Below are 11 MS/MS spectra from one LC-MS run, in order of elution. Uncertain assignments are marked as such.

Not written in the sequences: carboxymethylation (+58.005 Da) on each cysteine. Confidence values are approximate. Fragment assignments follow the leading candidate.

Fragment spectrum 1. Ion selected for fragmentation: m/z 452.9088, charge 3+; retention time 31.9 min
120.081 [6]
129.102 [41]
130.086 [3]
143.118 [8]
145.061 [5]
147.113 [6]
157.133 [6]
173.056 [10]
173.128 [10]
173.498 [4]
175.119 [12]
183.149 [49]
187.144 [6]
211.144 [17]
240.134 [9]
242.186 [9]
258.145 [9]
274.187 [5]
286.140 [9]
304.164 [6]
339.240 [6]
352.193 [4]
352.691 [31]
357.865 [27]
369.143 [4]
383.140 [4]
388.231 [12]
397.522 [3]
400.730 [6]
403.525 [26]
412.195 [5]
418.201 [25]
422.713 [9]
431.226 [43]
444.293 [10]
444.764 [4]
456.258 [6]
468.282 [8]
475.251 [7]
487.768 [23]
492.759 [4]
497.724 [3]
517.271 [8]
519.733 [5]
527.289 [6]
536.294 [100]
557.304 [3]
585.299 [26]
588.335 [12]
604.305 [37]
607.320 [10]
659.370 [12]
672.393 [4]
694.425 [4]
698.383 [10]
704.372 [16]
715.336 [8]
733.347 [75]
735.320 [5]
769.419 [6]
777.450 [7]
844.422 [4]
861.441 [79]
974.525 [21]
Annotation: 175.12 y1; 274.19 y2; 388.23 y3; 517.27 y4; 604.31 y5; 733.35 y6; 861.44 y7; 431.23 y7²⁺; 974.53 y8; 487.77 y8²⁺; 536.29 y9²⁺; 357.87 y9³⁺; 173.06 b2; 286.14 b3; 715.34 y6-H2O; 844.42 y7-NH3; 422.71 y7-NH3²⁺; 527.29 y9-H2O²⁺; 145.06 a2; 258.15 a3; 183.15 internal LP-CO; 211.14 internal LP; 242.19 internal LK; 339.24 internal PLK; 468.28 internal PLKE
Interpretation: DGLPLKESENVR
Probability correct: 99%

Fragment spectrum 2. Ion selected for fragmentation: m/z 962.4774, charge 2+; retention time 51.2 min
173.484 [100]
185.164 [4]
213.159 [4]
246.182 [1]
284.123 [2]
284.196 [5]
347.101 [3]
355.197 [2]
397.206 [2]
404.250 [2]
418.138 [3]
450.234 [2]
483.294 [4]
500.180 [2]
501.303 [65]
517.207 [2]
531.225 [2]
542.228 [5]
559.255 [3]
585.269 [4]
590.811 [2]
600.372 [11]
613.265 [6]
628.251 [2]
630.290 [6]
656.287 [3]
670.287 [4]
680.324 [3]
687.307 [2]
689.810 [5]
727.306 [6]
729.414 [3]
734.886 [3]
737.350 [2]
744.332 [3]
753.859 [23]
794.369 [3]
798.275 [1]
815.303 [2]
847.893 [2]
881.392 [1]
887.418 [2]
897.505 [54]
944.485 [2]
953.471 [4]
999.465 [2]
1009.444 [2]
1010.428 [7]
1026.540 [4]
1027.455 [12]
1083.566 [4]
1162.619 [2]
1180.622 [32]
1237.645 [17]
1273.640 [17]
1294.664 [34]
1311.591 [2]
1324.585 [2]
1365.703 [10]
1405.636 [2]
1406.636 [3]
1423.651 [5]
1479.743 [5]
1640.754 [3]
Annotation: 246.18 y2; 404.25 y4; 501.30 y5; 600.37 y6; 729.41 y7; 897.51 y9; 1026.54 y10; 1083.57 y11; 1180.62 y12; 590.81 y12²⁺; 1237.65 y13; 1294.66 y14; 1365.70 y15; 1479.74 y16; 1640.75 y17; 213.16 b2; 284.20 b3; 559.26 b5; 630.29 b6; 687.31 b7; 744.33 b8; 1027.46 b11; 1324.59 b14; 1423.65 b15; 483.29 y5-H2O; 1162.62 y12-H2O; 847.89 y18-NH3²⁺; 542.23 b5-NH3; 613.27 b6-NH3; 670.29 b7-NH3; 727.31 b8-NH3; 881.39 b10-NH3; 1009.44 b11-H2O; 1010.43 b11-NH3; 1405.64 b15-H2O; 1406.64 b15-NH3; 185.16 a2; 953.47 prec-H2O²⁺; 284.12 internal PGE; 347.10 internal ACN; 355.20 internal VPGT; 397.21 internal PAEV; 418.14 internal ACNA
Interpretation: VLACNAGGPGEPAEVPGTVK
Probability correct: 99%

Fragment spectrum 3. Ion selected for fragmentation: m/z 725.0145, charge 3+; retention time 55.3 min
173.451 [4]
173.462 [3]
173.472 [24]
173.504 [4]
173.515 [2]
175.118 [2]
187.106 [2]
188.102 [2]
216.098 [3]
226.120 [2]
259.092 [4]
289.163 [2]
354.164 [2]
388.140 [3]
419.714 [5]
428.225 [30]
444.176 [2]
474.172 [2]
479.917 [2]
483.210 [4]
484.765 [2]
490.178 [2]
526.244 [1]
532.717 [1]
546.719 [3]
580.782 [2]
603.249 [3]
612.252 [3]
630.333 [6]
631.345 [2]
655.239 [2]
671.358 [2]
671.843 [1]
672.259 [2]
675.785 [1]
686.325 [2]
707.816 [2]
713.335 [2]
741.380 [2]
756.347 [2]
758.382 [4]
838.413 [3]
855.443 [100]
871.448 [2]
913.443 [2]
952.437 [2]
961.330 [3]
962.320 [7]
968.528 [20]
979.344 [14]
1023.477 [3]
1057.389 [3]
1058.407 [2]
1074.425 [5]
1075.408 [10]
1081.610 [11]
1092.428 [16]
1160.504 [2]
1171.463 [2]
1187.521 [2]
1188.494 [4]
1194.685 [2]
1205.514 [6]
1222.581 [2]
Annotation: 175.12 y1; 289.16 y2; 630.33 y5; 758.38 y6; 855.44 y7; 428.23 y7²⁺; 968.53 y8; 484.77 y8²⁺; 1081.61 y9; 1194.69 y10; 216.10 b2; 979.34 b9; 1092.43 b10; 1205.51 b11; 838.41 y7-NH3; 419.71 y7-NH3²⁺; 672.26 b7-H2O; 961.33 b9-H2O; 962.32 b9-NH3; 1074.43 b10-H2O; 1075.41 b10-NH3; 1188.49 b11-NH3; 188.10 a2; 226.12 internal PQ
Interpretation: NTSDANSCQIIIPQNQVNR
Probability correct: 99%

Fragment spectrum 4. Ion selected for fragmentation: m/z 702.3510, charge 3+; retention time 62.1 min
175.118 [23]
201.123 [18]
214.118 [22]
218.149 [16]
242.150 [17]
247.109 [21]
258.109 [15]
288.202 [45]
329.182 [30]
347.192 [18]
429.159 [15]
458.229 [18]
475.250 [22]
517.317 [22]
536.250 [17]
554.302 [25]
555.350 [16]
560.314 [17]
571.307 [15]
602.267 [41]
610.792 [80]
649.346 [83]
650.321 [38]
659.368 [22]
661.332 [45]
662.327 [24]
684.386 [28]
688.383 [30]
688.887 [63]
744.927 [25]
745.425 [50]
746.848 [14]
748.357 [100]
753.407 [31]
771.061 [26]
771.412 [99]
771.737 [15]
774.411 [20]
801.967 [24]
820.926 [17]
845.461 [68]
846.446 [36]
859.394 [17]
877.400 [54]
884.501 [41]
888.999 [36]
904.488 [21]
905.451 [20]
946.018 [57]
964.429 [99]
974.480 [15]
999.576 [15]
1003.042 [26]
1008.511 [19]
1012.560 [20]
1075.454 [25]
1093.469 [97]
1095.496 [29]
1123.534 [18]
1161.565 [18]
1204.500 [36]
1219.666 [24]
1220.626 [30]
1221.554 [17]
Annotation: 218.15 y2; 347.19 y3; 475.25 y4; 661.33 y5; 748.36 y6; 877.40 y7; 964.43 y8; 1093.47 y9; 1221.55 y10; 555.35 b5; 684.39 b6; 771.41 b7; 884.50 b8; 1012.56 b9; 571.31 b10²⁺; 201.12 y2-NH3; 329.18 y3-H2O; 458.23 y4-NH3; 859.39 y7-H2O; 1075.45 y9-H2O; 1204.50 y10-NH3; 602.27 y10-H2O²⁺; 753.41 b7-H2O; 242.15 internal LQ; 258.11 internal QE
Interpretation: LKAELESLQESESWQEAK
Probability correct: 99%

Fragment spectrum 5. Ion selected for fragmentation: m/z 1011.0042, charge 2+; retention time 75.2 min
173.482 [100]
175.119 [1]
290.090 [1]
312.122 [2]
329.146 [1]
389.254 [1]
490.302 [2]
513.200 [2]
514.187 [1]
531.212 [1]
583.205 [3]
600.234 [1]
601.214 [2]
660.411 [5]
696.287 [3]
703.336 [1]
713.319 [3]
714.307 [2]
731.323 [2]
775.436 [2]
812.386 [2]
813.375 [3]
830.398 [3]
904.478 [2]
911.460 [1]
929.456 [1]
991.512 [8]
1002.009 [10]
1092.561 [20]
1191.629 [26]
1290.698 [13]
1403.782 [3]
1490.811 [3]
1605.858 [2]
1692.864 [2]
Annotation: 175.12 y1; 389.25 y3; 490.30 y4; 660.41 y6; 775.44 y7; 904.48 y8; 991.51 y9; 1092.56 y10; 1191.63 y11; 1290.70 y12; 1403.78 y13; 1490.81 y14; 1605.86 y15; 1692.86 y16; 911.46 y17²⁺; 329.15 b3; 531.21 b5; 731.32 b7; 830.40 b8; 929.46 b9; 312.12 b3-NH3; 513.20 b5-H2O; 514.19 b5-NH3; 600.23 b6-H2O; 601.21 b6-NH3; 713.32 b7-H2O; 714.31 b7-NH3; 812.39 b8-H2O; 813.38 b8-NH3; 1002.01 prec-H2O²⁺
Interpretation: QAESDSLVVTSEDGITTIR
Probability correct: 99%

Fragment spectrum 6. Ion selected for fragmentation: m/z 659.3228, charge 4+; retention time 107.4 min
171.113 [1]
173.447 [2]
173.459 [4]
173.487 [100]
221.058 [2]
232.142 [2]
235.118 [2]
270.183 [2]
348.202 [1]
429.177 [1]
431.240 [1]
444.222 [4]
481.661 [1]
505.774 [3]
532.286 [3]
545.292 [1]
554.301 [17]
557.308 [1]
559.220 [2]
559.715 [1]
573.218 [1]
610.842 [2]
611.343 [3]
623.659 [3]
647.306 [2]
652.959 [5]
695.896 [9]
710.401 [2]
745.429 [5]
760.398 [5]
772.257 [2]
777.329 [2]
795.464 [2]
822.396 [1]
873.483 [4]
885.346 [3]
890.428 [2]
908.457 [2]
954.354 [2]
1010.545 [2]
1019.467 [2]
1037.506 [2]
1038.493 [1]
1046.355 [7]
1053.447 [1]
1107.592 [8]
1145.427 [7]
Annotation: 232.14 y2; 431.24 y5; 532.29 y6; 647.31 y7; 760.40 y8; 873.48 y9; 1010.55 y10; 505.77 y10²⁺; 1107.59 y11; 554.30 y11²⁺; 610.84 y12²⁺; 695.90 y14²⁺; 745.43 y15²⁺; 772.26 b6; 885.35 b7; 1046.36 b8; 1145.43 b9; 573.22 b9²⁺; 545.29 y11-H2O²⁺; 221.06 a2; 270.18 internal VVA; 348.20 internal LPH; 611.34 y12²⁺ iso1
Interpretation: SCEEHQLCVVAVLPHILDTGAAGR
Probability correct: 99%

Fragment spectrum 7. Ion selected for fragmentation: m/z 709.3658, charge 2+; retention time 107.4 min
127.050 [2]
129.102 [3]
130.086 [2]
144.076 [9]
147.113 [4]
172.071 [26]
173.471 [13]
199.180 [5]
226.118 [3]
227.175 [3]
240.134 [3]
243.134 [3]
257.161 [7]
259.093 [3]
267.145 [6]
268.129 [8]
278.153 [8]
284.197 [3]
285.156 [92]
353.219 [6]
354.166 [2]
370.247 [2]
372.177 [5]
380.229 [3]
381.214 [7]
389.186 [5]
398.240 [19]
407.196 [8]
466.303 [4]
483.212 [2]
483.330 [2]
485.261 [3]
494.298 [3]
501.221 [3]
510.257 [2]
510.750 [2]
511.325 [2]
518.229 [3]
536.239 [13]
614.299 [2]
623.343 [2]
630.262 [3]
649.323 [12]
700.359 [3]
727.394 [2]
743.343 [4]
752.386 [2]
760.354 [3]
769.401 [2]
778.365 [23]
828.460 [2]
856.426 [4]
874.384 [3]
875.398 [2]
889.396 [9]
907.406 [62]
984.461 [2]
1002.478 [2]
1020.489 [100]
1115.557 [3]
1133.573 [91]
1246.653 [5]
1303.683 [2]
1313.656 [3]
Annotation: 147.11 y1; 278.15 y2; 407.20 y3; 536.24 y4; 649.32 y5; 778.37 y6; 907.41 y7; 1020.49 y8; 510.75 y8²⁺; 1133.57 y9; 1246.65 y10; 1303.68 y11; 172.07 b2; 285.16 b3; 398.24 b4; 511.33 b5; 769.40 b7; 129.10 y1-H2O; 130.09 y1-NH3; 389.19 y3-H2O; 518.23 y4-H2O; 760.35 y6-H2O; 889.40 y7-H2O; 1002.48 y8-H2O; 1115.56 y9-H2O; 267.15 b3-H2O; 268.13 b3-NH3; 380.23 b4-H2O; 381.21 b4-NH3; 494.30 b5-NH3; 623.34 b6-NH3; 752.39 b7-NH3; 144.08 a2; 257.16 a3; 370.25 a4; 483.33 a5; 700.36 prec-H2O²⁺; 199.18 internal LL-CO; 227.18 internal LL; 243.13 internal LE; 259.09 internal EE; 284.20 internal GLL; 354.17 internal LEE-H2O; 372.18 internal LEE; 485.26 internal LLEE; 501.22 internal EELE
Interpretation: NGLLLEELEEMK
Probability correct: 99%

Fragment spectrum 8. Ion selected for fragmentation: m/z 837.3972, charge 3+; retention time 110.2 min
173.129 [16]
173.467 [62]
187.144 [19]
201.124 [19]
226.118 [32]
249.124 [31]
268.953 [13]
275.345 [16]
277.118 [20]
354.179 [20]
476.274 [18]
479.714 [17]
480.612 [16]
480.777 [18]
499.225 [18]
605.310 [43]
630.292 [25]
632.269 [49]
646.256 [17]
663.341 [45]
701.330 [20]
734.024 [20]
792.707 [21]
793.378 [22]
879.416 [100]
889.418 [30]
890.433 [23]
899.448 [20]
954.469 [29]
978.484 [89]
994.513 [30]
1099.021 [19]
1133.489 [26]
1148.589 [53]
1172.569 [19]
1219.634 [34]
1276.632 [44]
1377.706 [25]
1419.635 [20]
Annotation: 476.27 y4; 605.31 y5; 879.42 y7; 978.48 y8; 1148.59 y10; 1219.63 y11; 1276.63 y12; 1377.71 y13; 277.12 b2; 630.29 b6; 1133.49 b10; 1419.64 b14; 793.38 y15-NH3²⁺; 249.12 a2; 173.13 internal LS-CO; 201.12 internal LS; 226.12 internal PQ; 354.18 internal PAGQ; 632.27 internal PAGQYD
Interpretation: EFPAGQYDPQTGAGLVCIEELSK
Probability correct: 99%

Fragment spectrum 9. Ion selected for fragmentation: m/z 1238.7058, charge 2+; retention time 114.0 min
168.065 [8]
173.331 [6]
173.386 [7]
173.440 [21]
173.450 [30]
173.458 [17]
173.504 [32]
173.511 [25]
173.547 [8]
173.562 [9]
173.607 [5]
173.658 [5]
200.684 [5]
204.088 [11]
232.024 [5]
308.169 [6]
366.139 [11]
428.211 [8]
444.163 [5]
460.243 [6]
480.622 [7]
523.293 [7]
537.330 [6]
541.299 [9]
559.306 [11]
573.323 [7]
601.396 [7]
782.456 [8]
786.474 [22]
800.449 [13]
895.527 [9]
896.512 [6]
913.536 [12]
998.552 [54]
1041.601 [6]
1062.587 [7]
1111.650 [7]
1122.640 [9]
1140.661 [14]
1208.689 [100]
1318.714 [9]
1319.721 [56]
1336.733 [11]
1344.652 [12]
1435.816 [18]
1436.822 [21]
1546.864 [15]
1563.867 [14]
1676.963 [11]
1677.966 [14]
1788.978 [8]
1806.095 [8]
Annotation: 1563.87 y14; 782.46 y14²⁺; 1676.96 y15; 800.45 b8; 913.54 b9; 1546.86 y14-NH3; 895.53 b9-H2O; 896.51 b9-NH3; 1677.97 y15 iso1
Interpretation: LQGLGHPPLHRLRSSSLPGVQAR
Probability correct: 60%
Close rivals: VTSASILQLQVQPLPNGQELLVK at M+1, 20%; none of these, 20%
Different peptides fit this precursor.

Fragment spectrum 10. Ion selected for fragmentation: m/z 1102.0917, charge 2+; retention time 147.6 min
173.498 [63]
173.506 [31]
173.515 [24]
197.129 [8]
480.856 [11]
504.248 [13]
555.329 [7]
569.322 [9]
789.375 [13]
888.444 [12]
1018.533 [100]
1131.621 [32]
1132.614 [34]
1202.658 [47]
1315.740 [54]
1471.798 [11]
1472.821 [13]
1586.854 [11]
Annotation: 1018.53 y9; 1131.62 y10; 1202.66 y11; 1315.74 y12; 1471.80 y14; 1586.85 y15; 504.25 b5; 789.38 b8; 888.44 b9
Interpretation: AAVFDLDGVLALPSITTSWAR
Probability correct: 90%

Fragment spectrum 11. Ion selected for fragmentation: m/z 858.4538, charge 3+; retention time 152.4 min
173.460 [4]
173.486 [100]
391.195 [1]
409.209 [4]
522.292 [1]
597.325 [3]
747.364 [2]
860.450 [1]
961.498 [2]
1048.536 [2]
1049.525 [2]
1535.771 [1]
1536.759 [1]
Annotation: 747.36 y6; 860.45 y7; 961.50 y8; 1048.54 y9; 1535.77 y13; 597.33 b6; 409.21 b4-H2O; 522.29 b5-H2O
Interpretation: [Gln->pyro-Glu]-QLTTLGIQLSPYNLSTLEDLNTR
Probability correct: 90%

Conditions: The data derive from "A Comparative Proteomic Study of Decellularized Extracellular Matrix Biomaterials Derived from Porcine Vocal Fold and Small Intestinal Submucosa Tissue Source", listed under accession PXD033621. The origin of the sample is Sus scrofa. Sample conditions: material: vocal fold; treatment: native (not decellularized). Proteins were digested with trypsin. These spectra were measured on Orbitrap Fusion.